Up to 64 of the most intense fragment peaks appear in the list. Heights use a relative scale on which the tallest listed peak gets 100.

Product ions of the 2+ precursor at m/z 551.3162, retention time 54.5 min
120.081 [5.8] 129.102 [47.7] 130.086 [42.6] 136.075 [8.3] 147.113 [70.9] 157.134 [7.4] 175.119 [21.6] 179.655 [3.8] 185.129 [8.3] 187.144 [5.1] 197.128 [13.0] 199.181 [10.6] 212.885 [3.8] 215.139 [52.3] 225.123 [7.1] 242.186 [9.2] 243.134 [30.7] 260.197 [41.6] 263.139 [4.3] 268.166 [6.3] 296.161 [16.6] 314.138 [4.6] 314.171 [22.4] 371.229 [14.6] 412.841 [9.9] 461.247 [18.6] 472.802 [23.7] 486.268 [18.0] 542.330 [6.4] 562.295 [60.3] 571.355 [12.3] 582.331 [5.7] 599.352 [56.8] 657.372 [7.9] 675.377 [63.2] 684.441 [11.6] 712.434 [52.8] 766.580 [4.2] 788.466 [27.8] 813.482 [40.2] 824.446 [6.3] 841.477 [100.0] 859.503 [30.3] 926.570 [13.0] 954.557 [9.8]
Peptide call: ELALLTSQAR (very strong, 99%)
Chemical formula: C47H84N14O16 | Calculated mass: 1100.6190 Da | Error: -1.0 ppm | Cleavages seen: 6 of 9 | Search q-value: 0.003 | From protein: Uncharacterized protein (PTSG_10392, F2UR63) | Residues: 637-646 | Species: Salpingoeca rosetta | Measured neutral mass: 1100.618 Da
Fragment assignments:
internal LA-CO 157.134
y1 175.119
internal LA 185.129
a2 215.139
b2-H2O 225.123
b2 243.134
b3-H2O 296.161
b3 314.171
y4 461.247
y5 562.295
y6-H2O 657.372
y6 675.377
y7 788.466
y8 859.503

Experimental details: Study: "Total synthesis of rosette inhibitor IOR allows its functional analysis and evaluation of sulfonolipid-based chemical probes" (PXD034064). Photoaffinity probe (7.5 µM) labelling with UV crosslinking, then click chemistry to biotin-TAMRA. Streptavidin enrichment with on-bead trypsin/Lys-C digestion, or in-gel digestion. Nano-LC on a 50 cm C18 column, DDA on Q Exactive Plus/HF. The proteins had been digested by trypsin.